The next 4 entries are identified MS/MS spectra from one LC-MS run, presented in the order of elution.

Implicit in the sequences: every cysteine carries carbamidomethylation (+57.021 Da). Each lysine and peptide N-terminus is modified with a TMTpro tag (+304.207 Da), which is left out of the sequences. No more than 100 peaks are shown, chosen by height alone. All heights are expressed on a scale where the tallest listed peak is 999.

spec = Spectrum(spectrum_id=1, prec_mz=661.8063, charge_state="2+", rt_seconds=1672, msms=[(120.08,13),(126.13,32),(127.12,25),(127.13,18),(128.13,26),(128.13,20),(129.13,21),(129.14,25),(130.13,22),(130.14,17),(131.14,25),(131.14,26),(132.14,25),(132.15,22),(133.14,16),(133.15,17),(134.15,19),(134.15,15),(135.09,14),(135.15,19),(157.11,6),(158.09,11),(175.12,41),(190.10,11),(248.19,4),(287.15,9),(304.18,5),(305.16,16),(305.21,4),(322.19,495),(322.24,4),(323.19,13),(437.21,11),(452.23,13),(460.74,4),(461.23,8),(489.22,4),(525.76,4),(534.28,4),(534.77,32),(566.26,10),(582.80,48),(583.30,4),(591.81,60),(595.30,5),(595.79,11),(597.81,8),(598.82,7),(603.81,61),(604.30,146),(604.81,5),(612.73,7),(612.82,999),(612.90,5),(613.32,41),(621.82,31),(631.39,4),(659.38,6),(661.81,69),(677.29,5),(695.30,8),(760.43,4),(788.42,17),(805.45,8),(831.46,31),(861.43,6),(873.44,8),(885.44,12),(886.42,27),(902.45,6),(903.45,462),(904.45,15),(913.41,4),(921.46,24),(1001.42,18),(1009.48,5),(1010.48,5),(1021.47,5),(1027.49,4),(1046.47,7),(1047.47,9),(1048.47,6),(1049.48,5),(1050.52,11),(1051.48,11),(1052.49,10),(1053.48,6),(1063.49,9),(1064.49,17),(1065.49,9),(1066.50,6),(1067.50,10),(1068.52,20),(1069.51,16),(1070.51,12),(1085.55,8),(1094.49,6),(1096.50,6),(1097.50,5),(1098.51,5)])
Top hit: S(+79.97)REEDFR, probability 99%
Annotated peaks:
imm F 120.08
reporter 126.13
reporter 127.12
reporter 127.13
reporter 128.13
reporter 128.13
reporter 129.13
reporter 129.14
reporter 130.13
reporter 130.14
reporter 131.14
reporter 131.14
reporter 132.14
reporter 132.15
reporter 133.14
reporter 133.15
reporter 134.15
reporter 134.15
reporter 135.15
y1-H2O 157.11
y1-NH3 158.09
y1 175.12
y2-H2O 304.18
y2-NH3 305.16
cleaved tag 305.21
y2 322.19
y2 M+1 323.19
y3 437.21
b5-H3PO4^2 452.23
b6-H3PO4^2 525.76
y4 566.26
precursor-H3PO4^2 612.82
precursor-H3PO4^2 M+1 613.32
b3-H3PO4 659.38
precursor^2 661.81
y5-H2O 677.29
y5 695.30
b4-H3PO4 788.42
b5-H3PO4 903.45
b5-H3PO4 M+1 904.45
b5 1001.42
b6-H3PO4 1050.52

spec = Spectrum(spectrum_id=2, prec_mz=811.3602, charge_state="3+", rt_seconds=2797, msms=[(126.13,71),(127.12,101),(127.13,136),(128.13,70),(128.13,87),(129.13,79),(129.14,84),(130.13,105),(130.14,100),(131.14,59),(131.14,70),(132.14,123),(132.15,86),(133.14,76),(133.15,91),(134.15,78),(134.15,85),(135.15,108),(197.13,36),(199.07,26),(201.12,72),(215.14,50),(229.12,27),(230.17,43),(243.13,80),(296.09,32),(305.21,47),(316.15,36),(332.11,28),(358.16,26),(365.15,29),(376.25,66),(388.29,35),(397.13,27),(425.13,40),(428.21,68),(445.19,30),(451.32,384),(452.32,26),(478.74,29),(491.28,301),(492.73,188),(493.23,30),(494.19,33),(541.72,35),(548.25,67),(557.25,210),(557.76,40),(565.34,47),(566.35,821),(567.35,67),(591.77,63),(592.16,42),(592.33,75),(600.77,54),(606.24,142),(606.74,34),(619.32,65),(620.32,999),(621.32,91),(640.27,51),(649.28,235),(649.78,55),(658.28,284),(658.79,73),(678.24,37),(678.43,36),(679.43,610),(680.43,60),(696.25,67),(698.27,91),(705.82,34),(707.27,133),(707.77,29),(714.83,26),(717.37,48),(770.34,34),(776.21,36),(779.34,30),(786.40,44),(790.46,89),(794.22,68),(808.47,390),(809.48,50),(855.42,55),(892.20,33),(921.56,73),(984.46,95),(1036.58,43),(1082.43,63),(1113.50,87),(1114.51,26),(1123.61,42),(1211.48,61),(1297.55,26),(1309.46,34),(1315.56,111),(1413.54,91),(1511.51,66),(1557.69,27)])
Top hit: ADEPS(+79.97)S(+79.97)EESDLEIDK, probability 99%
Annotated peaks:
reporter 126.13
reporter 127.12
reporter 127.13
reporter 128.13
reporter 128.13
reporter 129.13
reporter 129.14
reporter 130.13
reporter 130.14
reporter 131.14
reporter 131.14
reporter 132.14
reporter 132.15
reporter 133.14
reporter 133.15
reporter 134.15
reporter 134.15
reporter 135.15
int. DL-CO 201.12
int. LE-CO 215.14
int. DL 229.12
int. LE 243.13
cleaved tag 305.21
int. SDL 316.15
int. ESD 332.11
int. DLE 358.16
b1 376.25
int. ESDL 445.19
y1 451.32
y1 M+1 452.32
b2 491.28
y2 566.35
y2 M+1 567.35
a3 592.33
b3 620.32
b3 M+1 621.32
y3 679.43
y3 M+1 680.43
b4 717.37
b5-H3PO4 786.40
y4-H2O 790.46
y4 808.47
y4 M+1 809.48
y5 921.56
y6 1036.58
b7-H3PO4 1082.43
y7 1123.61
b8-H3PO4 1211.48
b8 1309.46
b10-H3PO4 1413.54
b10 1511.51

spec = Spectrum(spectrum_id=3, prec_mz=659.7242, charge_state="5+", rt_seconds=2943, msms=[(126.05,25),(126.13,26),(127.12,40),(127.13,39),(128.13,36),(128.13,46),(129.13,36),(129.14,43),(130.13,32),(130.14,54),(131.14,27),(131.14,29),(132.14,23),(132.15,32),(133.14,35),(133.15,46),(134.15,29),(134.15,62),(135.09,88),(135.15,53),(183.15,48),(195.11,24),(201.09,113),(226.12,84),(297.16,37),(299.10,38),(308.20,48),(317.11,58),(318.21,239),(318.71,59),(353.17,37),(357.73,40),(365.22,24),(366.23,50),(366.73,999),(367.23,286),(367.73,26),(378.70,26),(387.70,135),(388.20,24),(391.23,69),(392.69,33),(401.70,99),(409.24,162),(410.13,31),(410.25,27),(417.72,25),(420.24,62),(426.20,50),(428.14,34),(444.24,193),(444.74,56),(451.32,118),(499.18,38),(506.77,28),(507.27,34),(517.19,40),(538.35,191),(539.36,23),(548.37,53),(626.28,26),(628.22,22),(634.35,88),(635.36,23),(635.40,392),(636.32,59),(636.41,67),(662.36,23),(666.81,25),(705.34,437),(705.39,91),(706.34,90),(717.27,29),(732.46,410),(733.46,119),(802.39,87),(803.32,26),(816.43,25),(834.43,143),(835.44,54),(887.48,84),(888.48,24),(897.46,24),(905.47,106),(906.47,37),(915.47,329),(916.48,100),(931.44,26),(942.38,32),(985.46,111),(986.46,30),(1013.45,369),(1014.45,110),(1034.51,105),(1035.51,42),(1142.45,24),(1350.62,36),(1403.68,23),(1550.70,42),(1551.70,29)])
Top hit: DSES(+79.97)PLPPLTPQAEAEGGSDAEPPSK, probability 90%
Annotated peaks:
reporter 126.13
reporter 127.12
reporter 127.13
reporter 128.13
reporter 128.13
reporter 129.13
reporter 129.14
reporter 130.13
reporter 130.14
reporter 131.14
reporter 131.14
reporter 132.14
reporter 132.15
reporter 133.14
reporter 133.15
reporter 134.15
reporter 134.15
reporter 135.15
int. PP 195.11
int. AE 201.09
int. PQ 226.12
int. PQA 297.16
int. PLP 308.20
int. GGSD 317.11
y3^2 318.21
y3^2 M+1 318.71
y4-H2O^2 357.73
y4^2 366.73
y4^2 M+1 367.23
y4^2 M+2 367.73
int. PPLT 409.24
int. PPLT M+1 410.25
b1 420.24
int. PQAE 426.20
y1 451.32
b2 507.27
y2 538.35
y2 M+1 539.36
int. PQAEAE 626.28
int. PPLTPQ 634.35
int. PPLTPQ M+1 635.36
y3 635.40
b3 636.32
y3 M+1 636.41
b4-H3PO4 705.34
b4-H3PO4 M+1 706.34
y4 732.46
y4 M+1 733.46
b5-H3PO4 802.39
b4 803.32
b6-H3PO4 915.47
b6-H3PO4 M+1 916.48
a6 985.46
a6 M+1 986.46
b6 1013.45
b6 M+1 1014.45
b10-H2O 1403.68

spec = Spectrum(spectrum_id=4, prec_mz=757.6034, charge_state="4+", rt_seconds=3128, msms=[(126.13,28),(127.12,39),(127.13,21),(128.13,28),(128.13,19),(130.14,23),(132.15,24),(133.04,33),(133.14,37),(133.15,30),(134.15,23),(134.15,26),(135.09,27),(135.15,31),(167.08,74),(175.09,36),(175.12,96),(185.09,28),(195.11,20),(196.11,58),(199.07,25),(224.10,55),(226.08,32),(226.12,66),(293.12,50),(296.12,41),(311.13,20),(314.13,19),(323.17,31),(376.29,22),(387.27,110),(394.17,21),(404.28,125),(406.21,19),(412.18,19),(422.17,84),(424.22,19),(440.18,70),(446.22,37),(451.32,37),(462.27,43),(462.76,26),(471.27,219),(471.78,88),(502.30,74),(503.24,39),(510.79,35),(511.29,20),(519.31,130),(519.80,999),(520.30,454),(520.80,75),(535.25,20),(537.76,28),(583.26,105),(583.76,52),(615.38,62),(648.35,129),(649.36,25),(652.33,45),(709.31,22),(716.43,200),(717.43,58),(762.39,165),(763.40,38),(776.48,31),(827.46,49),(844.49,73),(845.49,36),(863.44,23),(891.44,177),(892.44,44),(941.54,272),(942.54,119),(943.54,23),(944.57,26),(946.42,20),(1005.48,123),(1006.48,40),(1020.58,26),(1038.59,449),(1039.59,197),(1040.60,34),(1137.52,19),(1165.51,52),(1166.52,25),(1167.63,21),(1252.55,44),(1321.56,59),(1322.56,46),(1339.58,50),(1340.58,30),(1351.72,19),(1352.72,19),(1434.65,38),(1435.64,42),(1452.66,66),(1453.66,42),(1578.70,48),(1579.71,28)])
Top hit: VDENENCSSLGS(+79.97)PSEPPQTLDLVR, probability 99%
Annotated peaks:
reporter 126.13
reporter 127.12
reporter 127.13
reporter 128.13
reporter 128.13
reporter 130.14
reporter 132.15
imm C(cam) 133.04
reporter 133.14
reporter 133.15
reporter 134.15
reporter 134.15
reporter 135.15
int. PS-H2O 167.08
y1 175.12
int. PS 185.09
int. PP 195.11
int. PQ 226.12
int. PSE-H2O 296.12
int. PSE 314.13
int. PPQ 323.17
a1 376.29
y3 387.27
b1 404.28
int. PPQT 424.22
y8-H2O^2 462.27
y8-NH3^2 462.76
y8^2 471.27
y8^2 M+1 471.78
y4 502.30
y9-H2O^2 510.79
y9-H2O^2 M+1 511.29
b2 519.31
y9^2 519.80
y9^2 M+1 520.30
y9^2 M+2 520.80
y5 615.38
b3 648.35
b3 M+1 649.36
int. PPQTLD 652.33
y6 716.43
y6 M+1 717.43
b4 762.39
b4 M+1 763.40
y7-NH3 827.46
y7 844.49
y7 M+1 845.49
a5 863.44
b5 891.44
b5 M+1 892.44
y8 941.54
y8 M+1 942.54
y8 M+2 943.54
b6 1005.48
b6 M+1 1006.48
y9-H2O 1020.58
y9 1038.59
y9 M+1 1039.59
y9 M+2 1040.60
a7 1137.52
b7 1165.51
b7 M+1 1166.52
y10 1167.63
b8 1252.55
b9-H2O 1321.56
b9-H2O M+1 1322.56
b9 1339.58
b9 M+1 1340.58
y12 1351.72
y12 M+1 1352.72
b10-H2O 1434.65
b10-NH3 1435.64
b10 1452.66
b10 M+1 1453.66
b12-H3PO4 1578.70
b12-H3PO4 M+1 1579.71

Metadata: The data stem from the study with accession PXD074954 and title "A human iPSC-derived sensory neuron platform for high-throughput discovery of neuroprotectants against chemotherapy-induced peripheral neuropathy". The specimen is from Homo sapiens. The study builds a human iPSC-derived sensory neuron model of paclitaxel-induced axon degeneration and screens kinase inhibitors for neuroprotection, identifying STE20 kinases (MAP4K4, MINK1, TNIK) as targets. This dataset holds the 24 high-pH reversed-phase fractions of one TMTpro 18plex phosphoproteome multiplex, in which the compared conditions are mixed within each run. Sample conditions: run type: fraction series; extract: Fe-NTA phosphopeptide enrichment; fraction: 17. Digestion was done with trypsin. MS/MS on Orbitrap Ascend, fragmentation by HCD.